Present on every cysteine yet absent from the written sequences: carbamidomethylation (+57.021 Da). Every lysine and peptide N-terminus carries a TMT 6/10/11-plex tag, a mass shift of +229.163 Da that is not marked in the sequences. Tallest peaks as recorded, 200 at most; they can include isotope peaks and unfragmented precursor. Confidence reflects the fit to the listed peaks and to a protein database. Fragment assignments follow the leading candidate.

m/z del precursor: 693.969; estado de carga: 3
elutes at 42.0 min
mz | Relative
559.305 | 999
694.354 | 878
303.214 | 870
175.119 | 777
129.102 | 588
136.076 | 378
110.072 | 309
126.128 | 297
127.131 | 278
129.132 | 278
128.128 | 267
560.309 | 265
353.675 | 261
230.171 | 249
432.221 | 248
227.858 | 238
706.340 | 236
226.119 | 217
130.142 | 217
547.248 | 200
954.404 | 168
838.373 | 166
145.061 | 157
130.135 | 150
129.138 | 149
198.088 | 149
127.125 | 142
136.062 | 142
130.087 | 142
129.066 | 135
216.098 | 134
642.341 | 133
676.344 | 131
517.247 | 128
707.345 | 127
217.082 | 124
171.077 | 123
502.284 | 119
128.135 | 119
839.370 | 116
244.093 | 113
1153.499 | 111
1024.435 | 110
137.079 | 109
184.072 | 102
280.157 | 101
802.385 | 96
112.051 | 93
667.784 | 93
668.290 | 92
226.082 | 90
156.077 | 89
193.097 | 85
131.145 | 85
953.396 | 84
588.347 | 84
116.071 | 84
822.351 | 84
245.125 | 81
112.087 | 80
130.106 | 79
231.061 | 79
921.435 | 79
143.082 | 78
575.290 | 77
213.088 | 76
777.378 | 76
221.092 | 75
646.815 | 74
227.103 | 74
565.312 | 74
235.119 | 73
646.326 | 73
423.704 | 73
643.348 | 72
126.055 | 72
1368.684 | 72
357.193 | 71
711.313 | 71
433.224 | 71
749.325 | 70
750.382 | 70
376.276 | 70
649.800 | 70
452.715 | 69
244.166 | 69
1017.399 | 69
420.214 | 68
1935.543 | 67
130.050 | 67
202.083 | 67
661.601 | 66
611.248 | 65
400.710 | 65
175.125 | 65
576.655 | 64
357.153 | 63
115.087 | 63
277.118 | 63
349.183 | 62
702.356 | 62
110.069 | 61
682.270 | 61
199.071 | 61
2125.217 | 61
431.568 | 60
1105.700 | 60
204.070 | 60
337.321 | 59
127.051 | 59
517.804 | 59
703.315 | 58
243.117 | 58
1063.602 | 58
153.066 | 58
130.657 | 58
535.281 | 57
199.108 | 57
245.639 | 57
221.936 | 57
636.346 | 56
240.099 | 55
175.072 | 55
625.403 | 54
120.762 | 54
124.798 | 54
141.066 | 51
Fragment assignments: 175.119 y1, 349.183 y3, 611.248 y5, 1017.399 y8, 502.284 b3, 559.305 b4, 706.340 b5, 777.378 b6, 921.435 b8, 245.125 y2-NH3, 432.221 y4-CH4SO, 240.099 y4-NH3++, 547.248 y5-CH4SO, 838.373 y7-CH4SO, 953.396 y8-CH4SO, 1024.435 y9-CH4SO, 642.341 b5-CH4SO, 198.088 internal ASG-H2O, 216.098 internal ASG, 112.087 immonium R-NH3, 136.076 immonium Y, 230.171 cleaved tag, 126.128 reporter, 127.125 reporter, 127.131 reporter, 128.128 reporter, 128.135 reporter, 129.132 reporter, 129.138 reporter, 130.135 reporter, 130.142 reporter, 131.145 reporter, 137.079 immonium Y iso1, 433.224 y4-CH4SO iso1, 560.309 b4 iso1, 643.348 b5-CH4SO iso1, 707.345 b5 iso1, 839.370 y7-CH4SO iso1
Likeliest peptide: GSQGM(+15.99)ASGAADQYDM(+15.99)SSR - near certain, 99%
Mods: oxidation on M5 and oxidation on M15 | Molecular formula: C78[13C]4H131N24[15N]O34S2 | Theoretical neutral mass: 2078.8836 Da | Cleavages seen: 9 of 17 | Protein match: Signal recognition particle subunit SRP72 (Srp72, Q5BHY9) | Position in protein: 596-613 | Residues whose order the peaks leave open: G1-Q3, S7-G8, D11-Y13, D14-M15

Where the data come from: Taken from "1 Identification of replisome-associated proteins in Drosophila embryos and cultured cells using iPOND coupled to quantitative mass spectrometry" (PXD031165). Sample organism: Drosophila melanogaster. Proteolytic enzyme: trypsin. Fragmentation used: HCD.